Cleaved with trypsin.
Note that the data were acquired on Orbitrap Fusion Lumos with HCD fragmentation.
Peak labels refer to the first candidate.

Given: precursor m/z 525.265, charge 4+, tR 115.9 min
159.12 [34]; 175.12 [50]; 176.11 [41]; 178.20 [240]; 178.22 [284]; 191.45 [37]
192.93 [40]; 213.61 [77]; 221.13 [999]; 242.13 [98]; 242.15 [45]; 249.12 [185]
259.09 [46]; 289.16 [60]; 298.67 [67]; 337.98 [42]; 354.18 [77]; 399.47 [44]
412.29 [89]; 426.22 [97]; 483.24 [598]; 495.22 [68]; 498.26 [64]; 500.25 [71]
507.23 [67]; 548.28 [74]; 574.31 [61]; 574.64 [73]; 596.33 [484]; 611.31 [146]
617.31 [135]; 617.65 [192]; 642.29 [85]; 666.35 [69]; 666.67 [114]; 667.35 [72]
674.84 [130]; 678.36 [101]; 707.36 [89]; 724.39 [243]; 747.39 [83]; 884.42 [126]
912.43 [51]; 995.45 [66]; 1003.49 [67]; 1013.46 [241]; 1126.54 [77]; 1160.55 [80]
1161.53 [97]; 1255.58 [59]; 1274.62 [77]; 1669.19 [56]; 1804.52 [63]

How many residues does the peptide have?
Peptide length = 17 residues.

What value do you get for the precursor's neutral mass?
Neutral mass: 2097.031 Da; formula: (m/z − 1.00728) × 4.

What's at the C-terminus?
Arginine (R)

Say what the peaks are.
175.12 is y(1) | 289.16 is y(2) | 426.22 is y(3) | 213.61 is y(3)++ | 483.24 is y(4) | 242.13 is y(4)++ | 596.33 is y(5) | 298.67 is y(5)++ | 724.39 is y(6) | 548.28 is y(9)++ | 678.36 is y(11)++ | 498.26 is y(12)+++ | 574.31 is y(14)+++ | 617.31 is y(15)+++ | 249.12 is b(2) | 1003.49 is b(8) | 707.36 is y(6)-NH3 | 354.18 is y(6)-NH3++ | 221.13 is a(2) | 242.15 is internal LQ | 259.09 is internal EE | 495.22 is internal EDLH | 574.64 is y(14)+++ M+1 | 617.65 is y(15)+++ M+1

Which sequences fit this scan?
TFEDLHFLEELQLGHNR
Probability: 0.99

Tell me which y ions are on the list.
y1, y2, y3, y4, y5, y6, y9, y11, y12, y14 and y15.

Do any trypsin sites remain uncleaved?
It has none.